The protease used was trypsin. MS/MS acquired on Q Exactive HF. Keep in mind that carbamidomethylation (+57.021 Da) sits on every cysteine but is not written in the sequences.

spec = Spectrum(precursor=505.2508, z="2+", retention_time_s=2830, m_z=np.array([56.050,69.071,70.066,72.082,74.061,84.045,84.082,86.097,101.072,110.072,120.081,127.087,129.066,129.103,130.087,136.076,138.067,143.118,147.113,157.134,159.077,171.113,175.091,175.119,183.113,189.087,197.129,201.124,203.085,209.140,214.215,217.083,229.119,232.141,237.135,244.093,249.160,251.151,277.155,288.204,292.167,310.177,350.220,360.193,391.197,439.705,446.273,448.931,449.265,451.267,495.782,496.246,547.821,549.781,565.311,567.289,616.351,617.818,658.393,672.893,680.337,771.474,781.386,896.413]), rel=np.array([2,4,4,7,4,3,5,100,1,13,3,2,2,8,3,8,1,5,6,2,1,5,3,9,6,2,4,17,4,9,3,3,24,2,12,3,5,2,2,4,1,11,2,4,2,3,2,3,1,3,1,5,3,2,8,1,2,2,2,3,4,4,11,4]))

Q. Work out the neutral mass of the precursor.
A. First m/z − 1.00728, then × 2: 1008.487 Da.

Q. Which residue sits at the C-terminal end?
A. Arginine, written R.

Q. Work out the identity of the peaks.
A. 175.119 (y1 +R), 288.204 (y2 +I), 451.267 (y3 +Y), 565.311 (y4 +N), 680.337 (y5 +D), 781.386 (y6 +T), 391.197 (y6^2+), 896.413 (y7 +D), 229.119 (b2 +ID), 439.705 (y7-18^2+), 201.124 (a2), 496.246 (precursor-18^2+), 189.087 (int. DT-28), 217.083 (int. DT), 249.160 (int. YI-28), 277.155 (int. YI), 74.061 (immonium T), 86.097 (immonium L/I), 136.076 (immonium Y)

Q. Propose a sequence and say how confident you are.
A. IDTDNYIR (confidence 0.99)

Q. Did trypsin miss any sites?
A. None.

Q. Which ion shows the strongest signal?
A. m/z 86.097 = immonium L/I; the immonium ion of leucine or isoleucine.